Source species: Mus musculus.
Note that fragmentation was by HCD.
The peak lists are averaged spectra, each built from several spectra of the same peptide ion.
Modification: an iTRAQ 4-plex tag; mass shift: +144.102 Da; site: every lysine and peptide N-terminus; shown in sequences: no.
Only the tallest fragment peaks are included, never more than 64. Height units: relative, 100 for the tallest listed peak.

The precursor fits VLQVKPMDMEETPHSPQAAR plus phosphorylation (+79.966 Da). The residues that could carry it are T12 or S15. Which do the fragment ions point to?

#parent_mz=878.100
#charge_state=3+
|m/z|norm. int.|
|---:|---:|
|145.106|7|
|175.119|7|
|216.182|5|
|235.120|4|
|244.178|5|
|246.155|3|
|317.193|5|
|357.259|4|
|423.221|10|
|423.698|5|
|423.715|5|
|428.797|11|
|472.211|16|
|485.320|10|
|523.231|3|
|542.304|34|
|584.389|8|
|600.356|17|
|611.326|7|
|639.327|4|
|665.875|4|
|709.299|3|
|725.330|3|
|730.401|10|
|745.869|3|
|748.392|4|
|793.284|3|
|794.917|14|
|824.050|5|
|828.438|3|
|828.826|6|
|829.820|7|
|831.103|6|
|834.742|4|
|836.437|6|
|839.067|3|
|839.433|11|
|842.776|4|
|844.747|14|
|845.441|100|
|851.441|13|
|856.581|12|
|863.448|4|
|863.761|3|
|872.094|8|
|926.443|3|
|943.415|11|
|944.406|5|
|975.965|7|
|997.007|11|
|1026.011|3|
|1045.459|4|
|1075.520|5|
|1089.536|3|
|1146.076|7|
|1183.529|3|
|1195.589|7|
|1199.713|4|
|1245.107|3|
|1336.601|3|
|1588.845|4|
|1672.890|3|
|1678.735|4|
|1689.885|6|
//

When tested against y8^2+ at 472.211, y8 at 943.415 and b12 at 1689.885, the placement at S15 holds and the placement at T12 does not. The modification sits at S15, so the peptide is VLQVKPMDMEETPHS(ph)PQAAR.

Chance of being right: 0.99
Assigned peaks: 175.119 y1, 246.155 y2, 317.193 y3, 542.304 y5, 709.299 y6, 943.415 y8, 472.211 y8^2+, 244.178 b1, 357.259 b2, 485.320 b3, 584.389 b4, 856.581 b5, 428.797 b5^2+, 1199.713 b8, 600.356 b8^2+, 665.875 b9^2+, 730.401 b10^2+, 1588.845 b11, 794.917 b11^2+, 1689.885 b12, 845.441 b12^2+, 611.326 y6-H3PO4, 748.392 y7-H3PO4, 423.221 y8-H3PO4^2+, 1075.520 y10-H3PO4, 1678.735 y15-H3PO4, 975.965 y16-H3PO4^2+, 1089.536 y18-H3PO4^2+, 1146.076 y19-H3PO4^2+, 836.437 b12-H2O^2+, 997.007 b15-H3PO4^2+, 216.182 a1, 872.094 precursor-H2O^3+, 235.120 int. PH, 145.106 whole tag, 944.406 y8 iso1